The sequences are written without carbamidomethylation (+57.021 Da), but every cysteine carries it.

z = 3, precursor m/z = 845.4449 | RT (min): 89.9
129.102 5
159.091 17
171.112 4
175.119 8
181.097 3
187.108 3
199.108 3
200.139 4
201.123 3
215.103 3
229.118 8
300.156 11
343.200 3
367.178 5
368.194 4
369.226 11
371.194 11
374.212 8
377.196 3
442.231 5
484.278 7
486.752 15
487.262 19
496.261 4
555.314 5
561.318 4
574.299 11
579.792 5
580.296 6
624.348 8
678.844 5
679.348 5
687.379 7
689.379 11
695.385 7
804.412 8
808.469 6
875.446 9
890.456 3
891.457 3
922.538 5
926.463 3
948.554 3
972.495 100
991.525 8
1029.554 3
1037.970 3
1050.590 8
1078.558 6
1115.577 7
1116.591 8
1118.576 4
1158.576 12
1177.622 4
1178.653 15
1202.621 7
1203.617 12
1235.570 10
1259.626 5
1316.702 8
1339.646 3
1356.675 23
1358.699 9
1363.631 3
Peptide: LDAALAKPAAQQPTWPADQALAMR (99%)
Monoisotopic mass: 2533.3111 Da | Intensity explained: 63% | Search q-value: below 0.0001 | From protein: Phospho-2-dehydro-3-deoxyheptonate aldolase AroG (aroG, O53512) | Residues: 26-49 | Organism: Mycobacterium tuberculosis
Labelled peaks:
129.102 5 none
159.091 17 imm. W
171.112 4 internal-PT-CO
175.119 8 y(1)
181.097 3 internal-PT-H2O
187.108 3 none
199.108 3 internal-PT
200.139 4 internal-AK
201.123 3 a(2)
215.103 3 none
229.118 8 b(2)
300.156 11 b(3)
343.200 3 a(4)
367.178 5 none
368.194 4 internal-PAAQ
369.226 11 none
371.194 11 b(4)
374.212 8 none
377.196 3 y(3)
442.231 5 none
484.278 7 b(5)
486.752 15 y(9)++
487.262 19 none
496.261 4 none
555.314 5 b(6)
561.318 4 y(5)
574.299 11 none
579.792 5 y(10)++
580.296 6 y(10)++ iso1
624.348 8 none
678.844 5 y(12)++
679.348 5 y(12)++ iso1
687.379 7 none
689.379 11 y(6)
695.385 7 none
804.412 8 y(7)
808.469 6 none
875.446 9 y(8)
890.456 3 none
891.457 3 none
922.538 5 b(10)
926.463 3 y(17)++
948.554 3 none
972.495 100 y(9)
991.525 8 none
1029.554 3 none
1037.970 3 none
1050.590 8 b(11)
1078.558 6 none
1115.577 7 none
1116.591 8 none
1118.576 4 none
1158.576 12 y(10)
1177.622 4 none
1178.653 15 b(12)
1202.621 7 y(23)-NH3++
1203.617 12 none
1235.570 10 none
1259.626 5 y(11)
1316.702 8 none
1339.646 3 y(12)-NH3
1356.675 23 y(12)
1358.699 9 none
1363.631 3 none

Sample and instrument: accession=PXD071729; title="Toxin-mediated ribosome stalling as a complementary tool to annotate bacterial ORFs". Taxon: Mycobacterium tuberculosis H37Rv. Enzymatic digestion was performed using trypsin. Measured on Orbitrap Eclipse.